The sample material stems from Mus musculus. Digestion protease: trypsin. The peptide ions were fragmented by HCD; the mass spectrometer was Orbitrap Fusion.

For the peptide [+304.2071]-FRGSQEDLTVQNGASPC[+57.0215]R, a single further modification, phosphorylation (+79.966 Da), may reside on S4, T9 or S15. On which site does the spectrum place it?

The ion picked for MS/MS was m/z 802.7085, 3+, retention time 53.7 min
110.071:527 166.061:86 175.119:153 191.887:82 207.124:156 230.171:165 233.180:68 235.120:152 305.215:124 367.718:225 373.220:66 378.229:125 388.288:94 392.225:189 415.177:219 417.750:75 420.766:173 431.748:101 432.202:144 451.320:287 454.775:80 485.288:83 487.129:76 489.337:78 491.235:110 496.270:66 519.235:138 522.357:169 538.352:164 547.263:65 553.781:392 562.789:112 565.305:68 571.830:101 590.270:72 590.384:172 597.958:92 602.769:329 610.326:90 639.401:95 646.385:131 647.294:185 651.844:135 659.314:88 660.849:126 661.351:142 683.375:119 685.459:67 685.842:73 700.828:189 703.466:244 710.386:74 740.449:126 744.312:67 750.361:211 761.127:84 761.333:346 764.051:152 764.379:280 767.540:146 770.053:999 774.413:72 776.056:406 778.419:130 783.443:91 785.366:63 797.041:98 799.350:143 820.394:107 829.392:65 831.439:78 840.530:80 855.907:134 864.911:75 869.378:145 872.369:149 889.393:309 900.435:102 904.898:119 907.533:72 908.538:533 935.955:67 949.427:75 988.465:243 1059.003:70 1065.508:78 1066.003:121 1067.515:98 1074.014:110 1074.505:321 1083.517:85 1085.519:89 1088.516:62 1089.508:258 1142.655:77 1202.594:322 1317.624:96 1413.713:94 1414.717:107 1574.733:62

The modification is placed on S4, which gives [+304.2071]-FRGS[+79.9663]QEDLTVQNGASPC[+57.0215]R. Localization to S4 is in line with b7^2+ at 602.769, b6 at 1089.508 and y11 at 1202.594; localization to T9 is not. Supporting ion data: b7^2+ at 602.769, y7 at 761.333 and y11 at 1202.594. Fit: S4, not S15.

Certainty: very high, 99%
Labelled peaks:
mz,ion
770.053,prec-H3PO4^3+
553.781,b7-H3PO4^2+
761.333,y7
602.769,b7^2+
1202.594,y11
889.393,y8
1089.508,b6
988.465,y9
367.718,b4-H3PO4^2+
415.177,y3-NH3
750.361,b10-H2O^2+
700.828,b9-H2O^2+
647.294,y6
175.119,y1
872.369,y8-NH3
432.202,y3
661.351,b9-H3PO4^2+ isotope
519.235,y4
660.849,b9-H3PO4^2+
305.215,whole tag
431.748,b5-H3PO4^2+
1067.515,b17-H3PO4^2+
797.041,prec-NH3^3+
1317.624,b8
610.326,b8-H3PO4^2+
659.314,b8^2+
831.439,b12-H3PO4^2+
710.386,b10-H3PO4^2+
774.413,b11-H3PO4^2+
590.270,y5
744.312,y7-NH3
496.270,b6-H3PO4^2+
1574.733,y14